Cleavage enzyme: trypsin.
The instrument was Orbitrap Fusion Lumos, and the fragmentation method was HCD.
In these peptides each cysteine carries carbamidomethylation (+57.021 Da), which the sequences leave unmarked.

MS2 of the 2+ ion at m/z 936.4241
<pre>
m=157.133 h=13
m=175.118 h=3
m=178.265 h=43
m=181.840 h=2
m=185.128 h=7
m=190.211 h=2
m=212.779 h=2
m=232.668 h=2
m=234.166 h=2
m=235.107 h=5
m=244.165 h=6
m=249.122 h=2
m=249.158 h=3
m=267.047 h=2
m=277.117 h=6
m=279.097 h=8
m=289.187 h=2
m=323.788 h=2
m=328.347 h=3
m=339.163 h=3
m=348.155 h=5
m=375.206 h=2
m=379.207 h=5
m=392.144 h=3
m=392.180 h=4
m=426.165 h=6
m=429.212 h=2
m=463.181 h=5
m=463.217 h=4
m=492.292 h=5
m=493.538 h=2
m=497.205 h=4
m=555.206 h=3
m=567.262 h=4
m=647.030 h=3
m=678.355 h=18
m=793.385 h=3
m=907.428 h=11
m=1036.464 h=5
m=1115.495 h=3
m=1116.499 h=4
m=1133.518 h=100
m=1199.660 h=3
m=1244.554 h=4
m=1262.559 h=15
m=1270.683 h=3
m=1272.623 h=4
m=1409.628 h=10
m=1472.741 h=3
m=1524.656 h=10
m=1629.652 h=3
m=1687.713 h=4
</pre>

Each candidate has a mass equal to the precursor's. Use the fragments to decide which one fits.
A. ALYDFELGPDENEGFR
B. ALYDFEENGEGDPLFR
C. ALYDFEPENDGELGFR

C: ALYDFEPENDGELGFR.

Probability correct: 0.99
Peaks accounted for: 175.118: y1, 379.207: y3, 492.292: y4, 678.355: y6, 793.385: y7, 907.428: y8, 1036.464: y9, 1133.518: y10, 567.262: y10^2+, 1262.559: y11, 1409.628: y12, 1524.656: y13, 1687.713: y14, 185.128: b2, 463.217: b4, 1116.499: y10-NH3, 1244.554: y11-H2O, 157.133: a2, 249.122: internal-FE-CO, 277.117: internal-FE, 279.097: internal-YD, 392.144: internal-DFE, 392.180: internal-LYD, 426.165: internal-YDF, 555.206: internal-YDFE